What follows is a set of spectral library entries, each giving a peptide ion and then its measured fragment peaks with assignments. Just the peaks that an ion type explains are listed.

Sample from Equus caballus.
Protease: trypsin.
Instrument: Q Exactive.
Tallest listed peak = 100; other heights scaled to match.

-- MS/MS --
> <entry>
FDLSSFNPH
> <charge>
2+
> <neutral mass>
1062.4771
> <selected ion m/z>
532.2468
156.077 | 67 [y1]
235.108 | 39 [a2]
235.119 | 56 [y2-H2O]
253.130 | 100 [y2]
263.103 | 44 [b2]
349.164 | 3 [y3-H2O]
367.175 | 6 [y3]
436.184 | 4 [SSFN internal]
514.240 | 5 [y4]
601.273 | 10 [y5]
671.279 | 4 [y6-NH3]
688.305 | 11 [y6]
801.387 | 3 [y7]
Confidence in the match: 0.99